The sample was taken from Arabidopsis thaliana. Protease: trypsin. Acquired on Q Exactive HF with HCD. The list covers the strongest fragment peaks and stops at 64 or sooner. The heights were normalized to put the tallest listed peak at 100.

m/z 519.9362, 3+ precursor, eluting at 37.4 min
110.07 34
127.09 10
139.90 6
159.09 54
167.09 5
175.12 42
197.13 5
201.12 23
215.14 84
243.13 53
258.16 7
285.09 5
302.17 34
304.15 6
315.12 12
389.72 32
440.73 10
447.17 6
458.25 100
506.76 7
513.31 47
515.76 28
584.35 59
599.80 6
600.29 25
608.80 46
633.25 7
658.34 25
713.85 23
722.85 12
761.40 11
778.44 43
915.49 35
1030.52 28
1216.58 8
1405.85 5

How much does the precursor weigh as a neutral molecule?
It is 1556.787 Da, since (m/z − 1.00728) × 3 gives that value.

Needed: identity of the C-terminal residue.
Residue: arginine (R).

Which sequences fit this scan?
1. IEVWDHH[Carbamidomethyl]APQLR | 0.90

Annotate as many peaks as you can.
110.07  imm H
159.09  imm W
175.12  y1
215.14  a2
243.13  b2
389.72  y6^2
458.25  y7^2
506.76  y8-H2O^2
513.31  y4
515.76  y8^2
584.35  y5
599.80  y9-H2O^2
600.29  y9-NH3^2
608.80  y9^2
633.25  internal-WDHH[Carbamidomethyl]
658.34  y10^2
713.85  y11-H2O^2
722.85  y11^2
761.40  y6-NH3
778.44  y6
915.49  y7
1030.52  y8